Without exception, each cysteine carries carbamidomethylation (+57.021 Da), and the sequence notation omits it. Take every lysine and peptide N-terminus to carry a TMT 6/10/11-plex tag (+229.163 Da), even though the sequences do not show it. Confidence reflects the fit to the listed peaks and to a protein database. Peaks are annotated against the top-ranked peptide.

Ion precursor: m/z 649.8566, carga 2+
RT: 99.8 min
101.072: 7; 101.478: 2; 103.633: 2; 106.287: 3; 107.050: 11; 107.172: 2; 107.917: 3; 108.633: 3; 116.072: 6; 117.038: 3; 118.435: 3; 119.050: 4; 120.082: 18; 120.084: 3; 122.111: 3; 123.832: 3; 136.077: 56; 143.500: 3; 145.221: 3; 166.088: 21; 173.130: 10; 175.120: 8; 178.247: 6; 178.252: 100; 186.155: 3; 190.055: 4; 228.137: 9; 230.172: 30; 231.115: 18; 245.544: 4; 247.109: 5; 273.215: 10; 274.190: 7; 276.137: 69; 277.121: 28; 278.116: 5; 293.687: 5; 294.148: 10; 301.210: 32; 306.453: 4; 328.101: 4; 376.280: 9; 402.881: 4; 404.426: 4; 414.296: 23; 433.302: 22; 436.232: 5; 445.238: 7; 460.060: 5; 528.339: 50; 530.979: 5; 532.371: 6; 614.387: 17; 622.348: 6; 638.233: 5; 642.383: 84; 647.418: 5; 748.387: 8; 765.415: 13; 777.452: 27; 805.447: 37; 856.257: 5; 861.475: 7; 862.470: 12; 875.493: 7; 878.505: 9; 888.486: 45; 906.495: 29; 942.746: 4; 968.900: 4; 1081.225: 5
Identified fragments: 166.088 y1, 294.148 y2, 301.210 b1, 414.296 b2, 528.339 b3, 642.383 b4, 805.447 b5, 906.495 b6, 276.137 y2-H2O, 277.121 y2-NH3, 888.486 b6-H2O, 273.215 a1, 614.387 a4, 777.452 a5, 878.505 a6, 228.137 internal LN, 278.116 internal NY, 101.072 immonium Q, 120.082 immonium F, 136.077 immonium Y, 230.172 intact tag
Leading candidate: ALNNYTVQF (confidence 99%)
Mass error: +9.0 ppm
Share of listed intensity explained: 62%
Backbone bonds with an ion: 8 of 8
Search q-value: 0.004
Protein: Extracellular solute-binding protein family 5 (Dhaf_0331, B8G0X9)
Position in protein: 150-158
Cleavage: one end was not made by the enzyme
Residues the ladder does not order: none

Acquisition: The sample originates from Desulfitobacterium hafniense DCB-2. Protein cleavage by trypsin. Instrument and fragmentation method: Orbitrap Fusion Lumos, HCD.